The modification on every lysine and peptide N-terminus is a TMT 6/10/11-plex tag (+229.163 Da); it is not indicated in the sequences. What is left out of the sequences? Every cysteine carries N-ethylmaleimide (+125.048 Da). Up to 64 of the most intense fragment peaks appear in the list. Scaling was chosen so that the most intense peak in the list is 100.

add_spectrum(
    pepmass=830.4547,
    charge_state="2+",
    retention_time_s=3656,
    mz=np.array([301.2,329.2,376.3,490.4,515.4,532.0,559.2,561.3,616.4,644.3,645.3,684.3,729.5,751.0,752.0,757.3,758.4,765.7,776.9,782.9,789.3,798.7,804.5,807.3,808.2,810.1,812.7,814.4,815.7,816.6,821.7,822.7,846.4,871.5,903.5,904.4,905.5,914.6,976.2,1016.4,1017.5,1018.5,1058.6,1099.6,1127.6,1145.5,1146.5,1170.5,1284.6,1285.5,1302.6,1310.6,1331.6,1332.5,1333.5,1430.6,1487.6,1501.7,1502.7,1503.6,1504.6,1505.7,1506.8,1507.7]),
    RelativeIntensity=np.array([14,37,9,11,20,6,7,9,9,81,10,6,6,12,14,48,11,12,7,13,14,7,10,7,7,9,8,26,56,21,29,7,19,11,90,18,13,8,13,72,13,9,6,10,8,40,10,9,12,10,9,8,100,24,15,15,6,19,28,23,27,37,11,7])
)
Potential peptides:
#1 VWELGGCANK	very high, 99%
Molecular formula: C69[13C]8H120N16[15N]2O20S | Mass error: +5.6 ppm | Bond coverage: 9 of 9 | Neutral mass: 1658.895 Da | Order taken from the database: none
Assignments: 1331.6: y9, 903.5: y6, 644.3: b3, 1016.4: y7, 757.3: b4, 1145.5: y8, 329.2: b1, 821.7: p-18^2+, 814.4: b5, 1332.5: y9 M+1, 515.4: b2, 846.4: y5, 904.4: y6 M+1, 789.3: y4, 301.2: a1, 1017.5: y7 M+1, 1284.6: b9, 758.4: b4 M+1, 871.5: b6, 490.4: y2, 645.3: b3 M+1, 1146.5: y8 M+1, 1099.6: b7, 1285.5: b9 M+1, 376.3: y1, 1170.5: b8, 616.4: a3, 561.3: y3, 1127.6: y8-18, 729.5: a4

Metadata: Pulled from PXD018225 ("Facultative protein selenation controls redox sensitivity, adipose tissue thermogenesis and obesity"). Sample origin: Mus musculus. The peptides come from proteins digested with trypsin. MS2 spectra: CID, acquired on LTQ Orbitrap Velos. Expect fragment mass errors of up to 0.5 m/z.